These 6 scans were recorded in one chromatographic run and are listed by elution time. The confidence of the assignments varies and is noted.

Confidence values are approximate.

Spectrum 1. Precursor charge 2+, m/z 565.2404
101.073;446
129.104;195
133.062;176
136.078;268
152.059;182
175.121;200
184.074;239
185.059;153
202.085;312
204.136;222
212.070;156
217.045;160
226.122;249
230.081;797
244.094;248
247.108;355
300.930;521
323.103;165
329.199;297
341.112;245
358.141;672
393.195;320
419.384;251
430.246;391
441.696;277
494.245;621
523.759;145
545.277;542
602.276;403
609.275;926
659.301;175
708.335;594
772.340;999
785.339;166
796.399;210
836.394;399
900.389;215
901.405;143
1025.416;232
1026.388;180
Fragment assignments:
175.121  y(1) +R
393.195  y(3) +AM[+15.9949]
494.245  y(4) +T
609.275  y(5) +D
772.340  y(6) +Y
230.081  b(2) +ND
358.141  b(3) +Q
329.199  y(3)-64
430.246  y(4)-64
545.277  y(5)-64
441.696  y(7)-18^2
212.070  b(2)-18
341.112  b(3)-17
202.085  a(2)
244.094  internal DQ
101.073  Q immonium
136.078  Y immonium
Top candidate: NDQYDTAM[+15.9949]R
Match confidence: 99%
Chemical formula: C44H68N14O19S

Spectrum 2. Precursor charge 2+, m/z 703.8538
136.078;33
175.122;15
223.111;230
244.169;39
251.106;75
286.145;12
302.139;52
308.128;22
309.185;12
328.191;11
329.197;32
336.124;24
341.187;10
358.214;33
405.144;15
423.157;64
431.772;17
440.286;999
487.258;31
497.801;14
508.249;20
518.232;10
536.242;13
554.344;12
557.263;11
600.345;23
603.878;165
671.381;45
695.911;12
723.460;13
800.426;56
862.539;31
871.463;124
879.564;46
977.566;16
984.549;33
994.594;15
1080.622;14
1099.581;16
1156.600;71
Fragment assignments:
244.169  y(2) +PK
358.214  y(3) +N
487.258  y(4) +E
600.345  y(5) +I
671.381  y(6) +A
800.426  y(7) +E
871.463  y(8) +A
984.549  y(9) +I
1099.581  y(10) +D
1156.600  y(11) +G
251.106  b(2) +SY
308.128  b(3) +G
423.157  b(4) +D
536.242  b(5) +I
341.187  y(3)-17
405.144  b(4)-18
518.232  b(5)-18
223.111  a(2)
508.249  a(5)
286.145  internal GDI
336.124  internal YGD
136.078  Y immonium
Top candidate: SYGDIAEAIENPK
Match confidence: 99%
Chemical formula: C61H95N15O23

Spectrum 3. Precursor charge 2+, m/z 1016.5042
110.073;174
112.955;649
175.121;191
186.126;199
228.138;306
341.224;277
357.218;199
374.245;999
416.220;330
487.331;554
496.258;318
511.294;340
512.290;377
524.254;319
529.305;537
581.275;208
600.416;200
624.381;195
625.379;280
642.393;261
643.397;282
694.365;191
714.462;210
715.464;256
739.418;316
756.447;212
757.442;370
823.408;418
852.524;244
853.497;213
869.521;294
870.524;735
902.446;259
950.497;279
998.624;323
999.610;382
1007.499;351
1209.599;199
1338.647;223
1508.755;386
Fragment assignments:
175.121  y(1) +R
950.497  y(7)
1209.599  y(9) +C[+57.0215]V
1338.647  y(10) +E
1508.755  y(12) +GL
902.446  y(15)^2 +TGH
524.254  b(5)
581.275  b(6) +G
694.365  b(7) +L
823.408  b(8) +E
496.258  a(5)
1007.499  parent-18^2
110.073  H immonium
Top candidate: DITGHGLEC[+57.0215]VAYNQLWR
Match confidence: 90%
Chemical formula: C89H134N26O27S

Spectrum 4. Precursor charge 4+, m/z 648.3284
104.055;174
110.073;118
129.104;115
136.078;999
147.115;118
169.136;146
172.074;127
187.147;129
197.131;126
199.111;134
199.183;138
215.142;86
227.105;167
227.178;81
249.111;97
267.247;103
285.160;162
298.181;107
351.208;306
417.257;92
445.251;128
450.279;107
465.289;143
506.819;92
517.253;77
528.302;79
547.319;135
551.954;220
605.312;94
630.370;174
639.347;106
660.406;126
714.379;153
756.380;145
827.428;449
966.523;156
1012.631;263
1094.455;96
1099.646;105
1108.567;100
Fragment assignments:
147.115  y(1) +K
528.302  y(4) +HLM
966.523  y(8)
714.379  y(12)^2
827.428  y(14)^2 +PE
551.954  y(14)^3
517.253  b(6)
129.104  y(1)-18
756.380  b(9)-18
285.160  internal NLG
104.055  M immonium
110.073  H immonium
136.078  Y immonium
Top candidate: MGGLTGVGTYPEYANLGLMHHLMK
Match confidence: 60%
Other candidates: none of these (40%)

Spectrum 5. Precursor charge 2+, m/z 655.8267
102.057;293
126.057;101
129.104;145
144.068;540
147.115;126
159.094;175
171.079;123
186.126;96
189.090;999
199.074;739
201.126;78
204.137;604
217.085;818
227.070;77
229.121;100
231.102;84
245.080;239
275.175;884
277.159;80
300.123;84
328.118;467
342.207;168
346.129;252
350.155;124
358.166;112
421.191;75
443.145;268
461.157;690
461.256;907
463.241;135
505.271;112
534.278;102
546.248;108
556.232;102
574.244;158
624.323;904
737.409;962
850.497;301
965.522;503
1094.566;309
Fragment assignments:
147.115  y(1) +K
204.137  y(2) +G
275.175  y(3) +A
461.256  y(4) +W
624.323  y(5) +Y
737.409  y(6) +L
850.497  y(7) +I
965.522  y(8) +D
1094.566  y(9) +E
217.085  b(2) +DT
346.129  b(3) +E
461.157  b(4) +D
574.244  b(5) +I
129.104  y(1)-18
186.126  y(2)-18
199.074  b(2)-18
328.118  b(3)-18
443.145  b(4)-18
556.232  b(5)-18
189.090  a(2)
546.248  a(5)
201.126  internal DI-28
227.070  internal ED-18
229.121  internal DI
231.102  internal TE
245.080  internal ED
277.159  internal LY
342.207  internal DIL
350.155  internal YW
358.166  internal EDI
421.191  internal YWA
463.241  internal LYW
505.271  internal DILY
534.278  internal LYWA
102.057  E immonium
159.094  W immonium
Top candidate: DTEDILYWAGK
Match confidence: 99%
Chemical formula: C60H87N13O20

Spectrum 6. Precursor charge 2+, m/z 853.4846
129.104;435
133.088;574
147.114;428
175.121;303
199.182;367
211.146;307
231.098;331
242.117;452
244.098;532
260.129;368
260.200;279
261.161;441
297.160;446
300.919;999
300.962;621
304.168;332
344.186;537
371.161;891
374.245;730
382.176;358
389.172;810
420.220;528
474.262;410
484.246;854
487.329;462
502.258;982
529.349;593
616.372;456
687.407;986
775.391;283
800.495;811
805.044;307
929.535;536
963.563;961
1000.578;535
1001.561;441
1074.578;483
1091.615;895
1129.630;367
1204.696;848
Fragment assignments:
147.114  y(1) +K
260.200  y(2) +L
374.245  y(3) +N
487.329  y(4) +I
616.372  y(5) +E
687.407  y(6) +A
800.495  y(7) +L
963.563  y(8) +Y
1091.615  y(9) +Q
1204.696  y(10) +L
260.129  b(3) +SAT
389.172  b(4) +E
502.258  b(5) +L
129.104  y(1)-18
1074.578  y(9)-17
242.117  b(3)-18
371.161  b(4)-18
484.246  b(5)-18
474.262  a(5)
231.098  internal TE
344.186  internal TEL
Top candidate: SATELLQYLAEINLK
Match confidence: 99%
Chemical formula: C77H128N18O25

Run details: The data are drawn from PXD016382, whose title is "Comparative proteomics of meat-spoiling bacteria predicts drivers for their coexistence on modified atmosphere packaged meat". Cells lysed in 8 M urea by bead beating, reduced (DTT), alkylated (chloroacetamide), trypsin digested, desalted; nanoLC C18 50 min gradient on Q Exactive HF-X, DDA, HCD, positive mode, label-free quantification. Sample details: material: bacterial cells; medium: meat simulation medium; time: exponential growth phase. The protein sample was treated with trypsin for digestion. Mass spectrometer: Q Exactive HF-X. Fragmentation method: HCD.